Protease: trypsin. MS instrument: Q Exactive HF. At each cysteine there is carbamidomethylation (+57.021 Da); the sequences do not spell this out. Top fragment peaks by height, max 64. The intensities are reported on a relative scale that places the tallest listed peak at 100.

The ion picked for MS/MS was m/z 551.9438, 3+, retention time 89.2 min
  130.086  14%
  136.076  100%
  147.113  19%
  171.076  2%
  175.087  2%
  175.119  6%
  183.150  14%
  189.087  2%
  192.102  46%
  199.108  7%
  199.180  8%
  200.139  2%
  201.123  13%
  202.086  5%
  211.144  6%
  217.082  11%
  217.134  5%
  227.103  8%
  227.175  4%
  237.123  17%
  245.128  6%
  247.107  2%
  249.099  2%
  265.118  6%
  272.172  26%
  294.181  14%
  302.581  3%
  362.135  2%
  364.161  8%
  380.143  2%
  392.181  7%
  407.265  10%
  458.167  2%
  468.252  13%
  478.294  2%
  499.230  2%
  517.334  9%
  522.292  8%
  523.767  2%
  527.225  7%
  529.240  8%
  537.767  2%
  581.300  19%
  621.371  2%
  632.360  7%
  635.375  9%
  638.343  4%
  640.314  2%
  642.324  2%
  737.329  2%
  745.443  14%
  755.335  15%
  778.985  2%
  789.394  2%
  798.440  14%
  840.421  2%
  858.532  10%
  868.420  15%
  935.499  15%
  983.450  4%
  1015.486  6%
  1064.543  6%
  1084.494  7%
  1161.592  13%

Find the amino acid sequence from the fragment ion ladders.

In neutral form, the 3+ precursor at m/z 551.9438 has a mass of 1652.810 Da.

y series | from C-terminus | start H2O + H+ (19.018):
y1 147.113: +128.095 = K
y2 294.181: +147.068 = F
y3 407.265: +113.084 = L/I
y4 522.292: +115.027 = D
y5 635.375: +113.083 = L/I
y6 798.440: +163.065 = Y
y7 935.499: +137.059 = H
y8 1064.543: +129.044 = E
y9 1161.592: +97.049 = P
Spacing between the final y ion and MH+: 492.22 = a gap that this step does not resolve

b series, N-terminal end first, starting from the mass of a proton (1.007):
b2 265.118: +264.111 = a gap consistent with T + Y
b3 380.143: +115.025 = D

The complement of y 1161.592 lies 113.09 from b 380.143: L/I

Result: [gap 264.111]DLPEHYLDLFK, incomplete where a mass is shown. L is written for L/I.

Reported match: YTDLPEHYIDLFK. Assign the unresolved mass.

- YT: calculated 264.111, observed 264.111
The whole peptide comes to 1652.809 Da, against 1652.810 measured.

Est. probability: 0.99
Fragment matches:
  136.08 Y immonium
  581.30 y9²⁺
  147.11 y1
  237.12 a2
  755.34 int(PEHYID)
  935.50 y7
  183.15 int(LP-CO)
  798.44 y6
  130.09 y1-NH3
  294.18 y2
  468.25 y7²⁺
  1161.59 y9
  217.08 int(TD)
  407.27 y3
  635.38 y5
  364.16 int(PEH)
  227.10 int(PE)
  529.24 int(HYID)
  522.29 y4
  199.11 int(PE-CO)
  527.23 int(PEHY)
  392.18 int(YID)
  1064.54 y8
  265.12 b2
  211.14 int(LP)
  380.14 b3
  362.14 b3-H2O
  523.77 y8-H2O²⁺
  189.09 int(TD-CO)
  247.11 b2-H2O
Probably mixed in: FPIIDLGTVK, 2+, precursor 551.83. Ions: b2 245.13, y5 517.33, y6 632.36, y7 745.44, y8 858.53